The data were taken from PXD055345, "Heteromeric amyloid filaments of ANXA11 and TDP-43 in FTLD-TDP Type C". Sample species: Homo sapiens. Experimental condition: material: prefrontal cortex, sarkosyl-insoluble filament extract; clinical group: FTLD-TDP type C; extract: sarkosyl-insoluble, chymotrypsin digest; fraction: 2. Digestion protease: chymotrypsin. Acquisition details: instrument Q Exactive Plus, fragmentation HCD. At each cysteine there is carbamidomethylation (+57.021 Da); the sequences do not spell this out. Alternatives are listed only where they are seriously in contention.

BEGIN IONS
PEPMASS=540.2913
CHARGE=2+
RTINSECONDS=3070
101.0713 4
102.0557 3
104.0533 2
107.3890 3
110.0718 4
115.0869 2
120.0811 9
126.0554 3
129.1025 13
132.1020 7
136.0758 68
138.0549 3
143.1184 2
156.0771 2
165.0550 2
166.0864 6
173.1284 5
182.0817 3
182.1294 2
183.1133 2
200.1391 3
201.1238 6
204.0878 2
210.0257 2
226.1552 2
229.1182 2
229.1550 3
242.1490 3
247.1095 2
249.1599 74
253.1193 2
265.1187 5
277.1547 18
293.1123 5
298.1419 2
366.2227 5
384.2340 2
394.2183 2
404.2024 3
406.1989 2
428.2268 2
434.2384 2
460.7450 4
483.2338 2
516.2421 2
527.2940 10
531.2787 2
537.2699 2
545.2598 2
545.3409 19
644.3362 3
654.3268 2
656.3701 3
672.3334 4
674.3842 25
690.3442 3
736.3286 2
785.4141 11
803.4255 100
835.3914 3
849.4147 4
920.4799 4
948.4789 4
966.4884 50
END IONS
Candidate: IYEETRGVL
Posterior probability: 99%
PTMs: none
Formula: C48H78N12O16
Monoisotopic mass: 1078.5659 Da
Mass error: +2.0 ppm
Share of listed intensity explained: 73%
Order not shown by the fragments: T5-G7
What each peak is:
y1: 132.1020
y5: 545.3409
y6: 674.3842
y7: 803.4255
y8: 966.4884
b2: 277.1547
b3: 406.1989
b7: 849.4147
b8: 948.4789
y6-18: 656.3701
y7-18: 785.4141
a2: 249.1599
a8: 920.4799
int(YE-28): 265.1187
int(YE): 293.1123
int(EETR): 516.2421
imm(E): 102.0557
imm(Y): 136.0758